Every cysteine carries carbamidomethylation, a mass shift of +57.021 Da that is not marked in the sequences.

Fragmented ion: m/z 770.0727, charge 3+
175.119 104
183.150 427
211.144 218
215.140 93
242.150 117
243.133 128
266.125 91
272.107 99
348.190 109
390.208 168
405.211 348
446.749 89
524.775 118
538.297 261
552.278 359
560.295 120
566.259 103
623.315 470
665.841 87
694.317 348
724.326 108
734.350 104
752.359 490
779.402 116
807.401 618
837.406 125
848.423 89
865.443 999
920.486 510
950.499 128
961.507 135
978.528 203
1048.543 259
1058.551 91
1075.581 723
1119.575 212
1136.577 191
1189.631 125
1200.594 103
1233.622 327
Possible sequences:
- GELEHQLLQANPILEAFGNSK (confidence 99%)
Formula: C102H162N28O33; Precursor error: +4.5 ppm; Intensity explained: 88%; Backbone bonds with an ion: 14 of 20; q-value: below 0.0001; Observed mass: 2307.196 Da; Order taken from the database: G1-H5, N19-K21
Peak annotations: 865.443 (y8), 1075.581 (y10), 807.401 (b7), 920.486 (b8), 752.359 (y7), 623.315 (y6), 183.150 (int PI-28), 552.278 (y5), 405.211 (y4), 694.317 (b6), 1233.622 (b11), 538.297 (y10(2+)), 1048.543 (b9), 211.144 (int PI), 1119.575 (b10), 978.528 (y9), 961.507 (y9-17), 243.133 (int EL), 1189.631 (y11), 560.295 (b10(2+)), 524.775 (b9(2+)), 242.150 (int QL), 779.402 (a7), 348.190 (y3), 734.350 (y7-18), 566.259 (b5), 215.140 (int EL-28), 1058.551 (y10-17), 266.125 (int HQ), 848.423 (y8-17), 665.841 (b12(2+))

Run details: The sample was digested using trypsin. Tandem mass spectra were obtained by HCD.